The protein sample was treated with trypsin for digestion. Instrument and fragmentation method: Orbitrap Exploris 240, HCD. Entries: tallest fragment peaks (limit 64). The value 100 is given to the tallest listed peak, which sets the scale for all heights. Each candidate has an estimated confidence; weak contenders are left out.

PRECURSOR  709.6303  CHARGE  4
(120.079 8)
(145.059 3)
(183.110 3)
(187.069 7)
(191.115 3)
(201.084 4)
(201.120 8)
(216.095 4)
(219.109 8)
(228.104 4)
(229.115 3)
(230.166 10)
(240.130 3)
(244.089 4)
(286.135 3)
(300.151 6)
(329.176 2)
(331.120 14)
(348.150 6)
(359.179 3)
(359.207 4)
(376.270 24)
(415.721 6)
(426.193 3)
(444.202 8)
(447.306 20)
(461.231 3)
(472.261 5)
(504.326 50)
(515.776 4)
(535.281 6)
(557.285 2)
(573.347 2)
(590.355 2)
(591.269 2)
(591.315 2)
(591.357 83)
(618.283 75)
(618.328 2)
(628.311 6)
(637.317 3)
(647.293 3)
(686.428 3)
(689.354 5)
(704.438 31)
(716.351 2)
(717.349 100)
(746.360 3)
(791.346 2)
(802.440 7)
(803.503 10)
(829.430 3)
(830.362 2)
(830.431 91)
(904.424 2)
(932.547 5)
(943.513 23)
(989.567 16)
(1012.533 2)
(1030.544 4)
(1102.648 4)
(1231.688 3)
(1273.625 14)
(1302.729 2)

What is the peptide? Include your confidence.
  (+229.16)-ESGDVLLSGADIFAELGEVISGAK(+229.16), probability 0.99

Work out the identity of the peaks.
376.270 y1, 447.306 y2, 504.326 y3, 591.357 y4, 704.438 y5, 803.503 y6, 932.547 y7, 989.567 y8, 1102.648 y9, 1231.688 y10, 1302.729 y11, 359.207 b1, 618.283 b4, 717.349 b5, 830.431 b6, 943.513 b7, 1030.544 b8, 1273.625 b11, 573.347 y4-H2O, 686.428 y5-H2O, 1012.533 b8-H2O, 689.354 a5, 802.440 a6, 145.059 int(SG), 183.110 int(LS-H2O), 187.069 int(AD), 191.115 int(FA-CO), 201.084 int(AE), 201.120 int(LS), 216.095 int(SGA), 219.109 int(FA), 229.115 int(DI), 244.089 int(GAD), 286.135 int(GEV), 300.151 int(ADI), 329.176 int(LSGA), 331.120 int(SGAD), 348.150 int(FAE), 461.231 int(IFAE), 120.079 imm. F, 230.166 intact tag

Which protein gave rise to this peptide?
Ketimine reductase mu-crystallin (Crym, O54983), residues 256 to 279.